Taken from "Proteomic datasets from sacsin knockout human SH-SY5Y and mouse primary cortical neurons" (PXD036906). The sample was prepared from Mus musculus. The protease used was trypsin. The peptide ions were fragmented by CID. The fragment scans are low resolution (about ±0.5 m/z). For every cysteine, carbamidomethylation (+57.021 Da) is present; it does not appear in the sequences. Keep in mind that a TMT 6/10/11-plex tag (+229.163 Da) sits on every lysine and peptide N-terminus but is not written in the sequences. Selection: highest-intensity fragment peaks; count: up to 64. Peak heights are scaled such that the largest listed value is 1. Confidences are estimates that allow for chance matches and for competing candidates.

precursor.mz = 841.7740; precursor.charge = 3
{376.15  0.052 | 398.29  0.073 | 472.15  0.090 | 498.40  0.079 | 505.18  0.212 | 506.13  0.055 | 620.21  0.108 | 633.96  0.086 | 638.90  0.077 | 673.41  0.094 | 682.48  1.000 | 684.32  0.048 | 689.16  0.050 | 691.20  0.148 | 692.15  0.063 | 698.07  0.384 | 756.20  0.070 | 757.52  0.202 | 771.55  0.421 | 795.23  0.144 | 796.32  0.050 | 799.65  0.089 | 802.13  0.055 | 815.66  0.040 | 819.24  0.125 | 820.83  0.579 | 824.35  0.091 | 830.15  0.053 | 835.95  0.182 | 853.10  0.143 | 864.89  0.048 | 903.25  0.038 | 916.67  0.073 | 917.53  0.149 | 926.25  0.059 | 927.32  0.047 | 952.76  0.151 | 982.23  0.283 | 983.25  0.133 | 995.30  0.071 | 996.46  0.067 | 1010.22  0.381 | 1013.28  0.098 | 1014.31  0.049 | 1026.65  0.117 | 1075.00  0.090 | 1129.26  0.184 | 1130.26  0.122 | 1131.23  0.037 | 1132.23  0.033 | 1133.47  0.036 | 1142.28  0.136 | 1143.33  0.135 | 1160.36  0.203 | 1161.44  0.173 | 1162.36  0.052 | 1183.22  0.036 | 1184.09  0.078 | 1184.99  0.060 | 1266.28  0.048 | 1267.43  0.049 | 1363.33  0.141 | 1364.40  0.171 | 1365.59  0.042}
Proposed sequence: NGAPIIMSFPHFYQADEK (confidence 0.99)
Bonds covered: 13 of 17
Species: Mus musculus
Neutral mass: 2522.300 Da
Peak annotations:
376.15: y1
505.18: y2
691.20: y4
819.24: y5
982.23: y6
1129.26: y7
1266.28: y8
1363.33: y9
682.48: y9^2
799.65: y11^2
864.89: y12^2
1026.65: y15^2
472.15: b3
795.23: b6
926.25: b7
1013.28: b8
1160.36: b9
698.07: b11^2
771.55: b12^2
853.10: b13^2
916.67: b14^2
952.76: b15^2
1010.22: b16^2
802.13: y5-17
995.30: b8-18
1142.28: b9-18
620.21: y3 or b10-18^2
835.95: parent-18^3
506.13: y2+i
692.15: y4+i
796.32: b6+i
983.25: y6+i
1014.31: b8+i
1130.26: y7+i
1161.44: b9+i